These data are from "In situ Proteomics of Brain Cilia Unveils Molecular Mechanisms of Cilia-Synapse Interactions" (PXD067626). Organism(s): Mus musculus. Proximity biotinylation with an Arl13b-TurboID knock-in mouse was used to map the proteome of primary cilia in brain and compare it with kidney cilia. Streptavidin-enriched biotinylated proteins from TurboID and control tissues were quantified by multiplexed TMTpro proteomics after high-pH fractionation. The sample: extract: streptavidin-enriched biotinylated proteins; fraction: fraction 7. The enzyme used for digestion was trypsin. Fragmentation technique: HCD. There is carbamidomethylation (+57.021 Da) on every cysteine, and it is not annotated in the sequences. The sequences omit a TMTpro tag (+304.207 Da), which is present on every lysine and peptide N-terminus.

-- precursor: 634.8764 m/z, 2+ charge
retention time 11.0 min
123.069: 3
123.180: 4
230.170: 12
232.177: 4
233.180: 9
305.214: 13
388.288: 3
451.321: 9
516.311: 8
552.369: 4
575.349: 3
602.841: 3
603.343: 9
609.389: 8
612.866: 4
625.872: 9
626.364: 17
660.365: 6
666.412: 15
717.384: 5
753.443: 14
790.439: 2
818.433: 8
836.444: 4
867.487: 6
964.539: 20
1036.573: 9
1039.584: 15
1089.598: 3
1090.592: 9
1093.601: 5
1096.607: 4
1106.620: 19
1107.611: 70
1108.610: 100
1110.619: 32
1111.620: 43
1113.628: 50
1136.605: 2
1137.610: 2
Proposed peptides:
- PNSGGTK (0.99)
Modified residues: only the fixed ones
Molecular formula: C42[13C]14H95N11[15N]4O17
Theoretical neutral mass: 1267.7381 Da
Mass error: +0.1 ppm
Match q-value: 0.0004
Residues whose order the peaks leave open: none
Explained peaks: 305.214 [cleaved tag], 451.321 [y1], 516.311 [b2], 552.369 [y2], 575.349 [a3], 603.343 [b3], 609.389 [y3], 625.872 [prec-18^2+], 626.364 [prec-17^2+], 660.365 [b4], 666.412 [y4], 717.384 [b5], 753.443 [y5], 790.439 [a6], 818.433 [b6], 867.487 [y6]